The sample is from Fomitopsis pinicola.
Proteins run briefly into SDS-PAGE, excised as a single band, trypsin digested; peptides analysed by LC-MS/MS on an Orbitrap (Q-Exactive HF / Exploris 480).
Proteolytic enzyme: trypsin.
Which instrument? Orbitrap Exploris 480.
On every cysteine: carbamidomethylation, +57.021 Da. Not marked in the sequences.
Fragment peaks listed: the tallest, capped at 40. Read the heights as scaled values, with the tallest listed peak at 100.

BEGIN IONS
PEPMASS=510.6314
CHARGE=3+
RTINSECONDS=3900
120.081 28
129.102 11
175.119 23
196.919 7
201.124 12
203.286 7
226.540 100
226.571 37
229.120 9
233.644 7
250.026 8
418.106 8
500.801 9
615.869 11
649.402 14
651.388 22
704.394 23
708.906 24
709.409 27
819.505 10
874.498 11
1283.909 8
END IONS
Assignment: IDATLLRPYLAQR
Probability: 0.90
Could also be: nothing close
Theoretical neutral mass: 1528.8726 Da | Explained intensity: 31% | Backbone bonds with an ion: 4 of 12 | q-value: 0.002 | From protein: Uncharacterized protein (FOMPIDRAFT_1028464, S8EEY8) | Protein positions: 782-794 | Observed mass: 1528.872 Da | Residues the ladder does not order: T4-Q12
Fragment annotation: 175.119 y1, 201.124 a2, 229.120 b2, 615.869 y10^2, 651.388 y11^2, 708.906 y12^2, 709.409 y12^2+i